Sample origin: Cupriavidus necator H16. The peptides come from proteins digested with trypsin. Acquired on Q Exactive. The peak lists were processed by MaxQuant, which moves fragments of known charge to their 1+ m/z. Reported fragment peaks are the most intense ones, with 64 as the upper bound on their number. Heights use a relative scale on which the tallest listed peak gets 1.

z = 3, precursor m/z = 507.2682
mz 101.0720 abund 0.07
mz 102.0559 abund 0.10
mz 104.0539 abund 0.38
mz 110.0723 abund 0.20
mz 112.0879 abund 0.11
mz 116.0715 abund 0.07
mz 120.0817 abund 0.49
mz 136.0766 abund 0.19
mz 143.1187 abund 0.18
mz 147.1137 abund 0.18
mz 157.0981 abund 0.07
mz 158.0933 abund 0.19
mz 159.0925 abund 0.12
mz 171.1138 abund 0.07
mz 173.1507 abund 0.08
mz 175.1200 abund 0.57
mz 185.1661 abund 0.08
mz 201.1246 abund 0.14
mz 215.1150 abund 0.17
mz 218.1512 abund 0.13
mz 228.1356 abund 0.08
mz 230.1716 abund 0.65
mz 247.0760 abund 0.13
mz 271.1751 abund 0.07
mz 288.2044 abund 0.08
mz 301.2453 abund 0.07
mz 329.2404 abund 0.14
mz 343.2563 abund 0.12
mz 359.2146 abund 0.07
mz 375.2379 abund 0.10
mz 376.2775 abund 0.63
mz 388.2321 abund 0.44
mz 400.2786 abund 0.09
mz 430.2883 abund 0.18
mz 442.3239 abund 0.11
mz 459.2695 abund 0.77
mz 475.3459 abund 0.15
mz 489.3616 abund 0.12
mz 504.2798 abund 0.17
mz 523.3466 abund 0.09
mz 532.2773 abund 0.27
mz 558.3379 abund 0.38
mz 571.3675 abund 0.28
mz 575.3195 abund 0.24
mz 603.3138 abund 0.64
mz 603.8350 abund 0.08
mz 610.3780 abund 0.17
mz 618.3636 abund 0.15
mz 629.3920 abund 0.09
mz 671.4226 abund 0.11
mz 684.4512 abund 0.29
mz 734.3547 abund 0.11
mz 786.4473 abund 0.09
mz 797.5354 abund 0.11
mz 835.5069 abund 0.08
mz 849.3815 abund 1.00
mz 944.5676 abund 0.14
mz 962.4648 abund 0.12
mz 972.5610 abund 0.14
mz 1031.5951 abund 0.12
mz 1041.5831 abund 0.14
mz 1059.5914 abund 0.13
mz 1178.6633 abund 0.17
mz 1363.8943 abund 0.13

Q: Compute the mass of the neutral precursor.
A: Result 1518.783 Da; calc: (m/z − 1.00728) × 3.

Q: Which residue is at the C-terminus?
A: Arginine (R).

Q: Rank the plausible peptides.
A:
1. (+229.16)-GMGGAMDLVAGVGR [99%]

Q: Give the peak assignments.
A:
  849.3815 b7
  459.2695 y5
  230.1716 intact tag
  603.3138 b5
  175.1200 y1
  388.2321 y4
  104.0539 M immonium
  558.3379 y6
  532.2773 b4
  575.3195 a5
  158.0933 y1-NH3
  143.1187 int VA-CO
  215.1150 y2-NH3
  504.2798 a4
  247.0760 int MD
  962.4648 b8
  112.0879 R-NH3 immonium
  734.3547 b6
  671.4226 y7
  786.4473 y8
  228.1356 int VAG
  171.1138 int VA
  157.0981 int GV

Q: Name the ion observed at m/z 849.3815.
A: Assignment for m/z 849.3815: b7, i.e. the first 7 residues (GMGGAMD), charge 1+.

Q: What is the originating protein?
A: CoA transferase subunit B (H16_A1332, Q0KBZ9), residues 125 to 138.

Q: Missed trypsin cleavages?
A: Missed cleavages: none.